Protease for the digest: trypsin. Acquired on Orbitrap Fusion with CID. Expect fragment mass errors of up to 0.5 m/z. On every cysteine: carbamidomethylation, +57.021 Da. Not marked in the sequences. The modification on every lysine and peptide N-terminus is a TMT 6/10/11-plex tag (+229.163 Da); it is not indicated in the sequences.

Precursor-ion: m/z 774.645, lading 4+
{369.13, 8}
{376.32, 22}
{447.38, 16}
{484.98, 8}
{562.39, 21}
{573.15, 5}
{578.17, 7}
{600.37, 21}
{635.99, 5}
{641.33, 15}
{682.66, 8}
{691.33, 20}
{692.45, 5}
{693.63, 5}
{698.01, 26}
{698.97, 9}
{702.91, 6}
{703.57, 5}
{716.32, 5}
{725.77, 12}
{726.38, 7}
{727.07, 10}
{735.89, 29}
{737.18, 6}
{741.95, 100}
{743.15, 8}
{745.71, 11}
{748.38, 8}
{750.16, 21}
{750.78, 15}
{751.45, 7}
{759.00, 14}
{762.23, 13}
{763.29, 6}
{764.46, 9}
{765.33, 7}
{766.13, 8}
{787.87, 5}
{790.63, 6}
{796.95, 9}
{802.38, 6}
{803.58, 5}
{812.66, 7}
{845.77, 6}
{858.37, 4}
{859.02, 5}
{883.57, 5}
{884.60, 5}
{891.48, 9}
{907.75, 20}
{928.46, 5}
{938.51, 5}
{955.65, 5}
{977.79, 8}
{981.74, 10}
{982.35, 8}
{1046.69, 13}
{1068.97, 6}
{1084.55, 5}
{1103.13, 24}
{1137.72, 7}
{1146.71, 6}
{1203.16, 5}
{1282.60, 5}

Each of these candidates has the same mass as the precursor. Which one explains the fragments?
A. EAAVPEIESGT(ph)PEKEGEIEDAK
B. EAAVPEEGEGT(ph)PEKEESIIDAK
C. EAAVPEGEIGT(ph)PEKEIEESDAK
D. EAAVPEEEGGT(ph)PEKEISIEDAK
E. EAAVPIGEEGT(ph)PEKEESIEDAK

The answer is EAAVPEEEGGT(ph)PEKEISIEDAK, option D. The number of matched b and y ions is 9 for A, 11 for B, 7 for C, 17 for D and 11 for E.

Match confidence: very strong, 99%
Peak labels:
y1 376.32
y2 447.38
y3 562.39
b4 600.37
b11-98^2+ 641.33
y4 691.33
y4 13C 692.45
parent-98^4+ 750.16
y11^2+ 859.02
y6 891.48
b7 955.65
b14^2+ 982.35
b15^2+ 1046.69
b8 1084.55
b16^2+ 1103.13
b17^2+ 1146.71
b18^2+ 1203.16